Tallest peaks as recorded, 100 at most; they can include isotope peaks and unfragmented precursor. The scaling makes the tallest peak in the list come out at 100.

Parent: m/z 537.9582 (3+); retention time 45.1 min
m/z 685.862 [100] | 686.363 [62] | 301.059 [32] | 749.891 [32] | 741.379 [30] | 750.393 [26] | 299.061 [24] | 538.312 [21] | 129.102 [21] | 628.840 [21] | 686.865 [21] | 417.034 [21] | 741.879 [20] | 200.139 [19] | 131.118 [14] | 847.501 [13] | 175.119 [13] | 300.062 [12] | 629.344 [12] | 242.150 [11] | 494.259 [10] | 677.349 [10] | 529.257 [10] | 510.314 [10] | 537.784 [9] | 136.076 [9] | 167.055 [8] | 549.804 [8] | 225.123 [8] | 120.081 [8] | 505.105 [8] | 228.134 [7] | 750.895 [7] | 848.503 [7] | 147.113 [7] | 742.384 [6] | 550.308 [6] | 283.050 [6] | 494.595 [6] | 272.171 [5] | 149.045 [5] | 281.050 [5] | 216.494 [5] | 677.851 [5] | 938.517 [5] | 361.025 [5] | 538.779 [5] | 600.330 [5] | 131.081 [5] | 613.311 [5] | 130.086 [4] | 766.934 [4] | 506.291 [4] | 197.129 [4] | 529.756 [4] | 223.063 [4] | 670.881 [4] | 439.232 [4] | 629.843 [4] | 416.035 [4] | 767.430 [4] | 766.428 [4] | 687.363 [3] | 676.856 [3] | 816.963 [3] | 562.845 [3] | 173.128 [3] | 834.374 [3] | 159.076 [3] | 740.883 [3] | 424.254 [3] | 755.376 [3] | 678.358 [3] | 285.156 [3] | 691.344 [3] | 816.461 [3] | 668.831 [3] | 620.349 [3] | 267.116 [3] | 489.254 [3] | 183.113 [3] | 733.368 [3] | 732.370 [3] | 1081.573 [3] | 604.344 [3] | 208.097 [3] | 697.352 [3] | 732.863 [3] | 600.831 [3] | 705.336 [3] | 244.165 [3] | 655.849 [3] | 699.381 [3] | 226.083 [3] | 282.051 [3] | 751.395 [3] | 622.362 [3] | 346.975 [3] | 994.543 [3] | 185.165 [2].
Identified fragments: 175.119 -> y1; 439.232 -> y3; 699.381 -> y5; 506.291 -> y8 2+; 549.804 -> y9 2+; 600.330 -> y10 2+; 628.840 -> y11 2+; 685.862 -> y12 2+; 749.891 -> y13 2+; 242.150 -> b2; 994.543 -> y8-NH3; 1081.573 -> y9-NH3; 676.856 -> y12-H2O 2+; 677.349 -> y12-NH3 2+; 740.883 -> y13-H2O 2+; 741.379 -> y13-NH3 2+; 225.123 -> b2-NH3; 131.081 -> internal GT-CO; 159.076 -> internal GT; 120.081 -> imm. F; 136.076 -> imm. Y; 550.308 -> y9 2+ 13C; 600.831 -> y10 2+ 13C; 629.344 -> y11 2+ 13C; 629.843 -> y11 2+ 13C2; 677.851 -> y12-NH3 2+ 13C; 678.358 -> y12-NH3 2+ 13C2; 686.363 -> y12 2+ 13C; 686.865 -> y12 2+ 13C2; 687.363 -> y12 2+ 13C3; 741.879 -> y13-NH3 2+ 13C; 742.384 -> y13-NH3 2+ 13C2; 750.393 -> y13 2+ 13C; 750.895 -> y13 2+ 13C2; 751.395 -> y13 2+ 13C3
Best candidate: IQNGTSGVRFIYTR (99%)
Mods: none
Matched intensity: 52%
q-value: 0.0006
Protein match: Heterogeneous nuclear ribonucleoprotein H2 (Hnrnph2, P70333)
Taxon: Mus musculus
Stretches of unproven order: G7-R9, F10-I11, Y12-T13

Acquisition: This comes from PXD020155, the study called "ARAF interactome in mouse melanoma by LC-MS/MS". Derived from Mus musculus. The study asks which proteins bind ARAF in NRAS-mutated mouse melanoma cells. Endogenous ARAF was immunoprecipitated from ARAF-only cells (BRAF and CRAF double knockout, 5 replicates) and from control cells with shRNA knockdown of ARAF (4 replicates). The immune complexes were compared by label-free quantitative LC-MS/MS. NP40 lysis; anti-ARAF immunoprecipitation with protein-A magnetic beads; on-bead trypsin/LysC digestion; C18 StageTip desalting; nanoLC on a 50 cm C18 column; Q Exactive HF-X, data-dependent top-20 HCD, label-free. The digesting enzyme was trypsin. These are HCD spectra acquired on Q Exactive HF-X.